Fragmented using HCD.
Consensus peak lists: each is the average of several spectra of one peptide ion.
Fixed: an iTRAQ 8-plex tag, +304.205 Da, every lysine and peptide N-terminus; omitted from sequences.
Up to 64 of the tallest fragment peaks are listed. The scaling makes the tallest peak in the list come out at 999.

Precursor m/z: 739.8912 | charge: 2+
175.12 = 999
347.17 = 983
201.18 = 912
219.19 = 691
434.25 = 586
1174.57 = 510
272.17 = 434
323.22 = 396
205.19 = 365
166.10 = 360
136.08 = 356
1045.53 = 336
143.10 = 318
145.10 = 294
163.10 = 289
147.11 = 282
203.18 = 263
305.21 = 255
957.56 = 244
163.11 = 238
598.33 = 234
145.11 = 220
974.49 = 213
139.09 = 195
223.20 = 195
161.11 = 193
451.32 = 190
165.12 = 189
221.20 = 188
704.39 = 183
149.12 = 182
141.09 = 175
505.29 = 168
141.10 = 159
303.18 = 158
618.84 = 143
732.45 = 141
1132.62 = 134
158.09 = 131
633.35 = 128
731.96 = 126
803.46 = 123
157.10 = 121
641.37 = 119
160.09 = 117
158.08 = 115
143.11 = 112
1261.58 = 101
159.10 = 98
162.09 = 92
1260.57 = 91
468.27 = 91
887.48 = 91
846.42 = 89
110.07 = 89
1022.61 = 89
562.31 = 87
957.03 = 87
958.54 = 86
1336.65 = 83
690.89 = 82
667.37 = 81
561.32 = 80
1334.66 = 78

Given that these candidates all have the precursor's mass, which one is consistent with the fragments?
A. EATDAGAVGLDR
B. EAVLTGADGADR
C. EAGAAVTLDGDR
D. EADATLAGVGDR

C. Looking at matched b and y ions, we get 5 for A, 5 for B, 12 for C and 7 for D.

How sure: near certain, 99%
Interpreted peaks:
m/z 175.12: y1
m/z 347.17: y3
m/z 846.42: y8
m/z 974.49: y10
m/z 1045.53: y11
m/z 434.25: b1
m/z 505.29: b2
m/z 562.31: b3
m/z 633.35: b4
m/z 704.39: b5
m/z 803.46: b6
m/z 1132.62: b9
m/z 158.09: y1-NH3
m/z 305.21: intact tag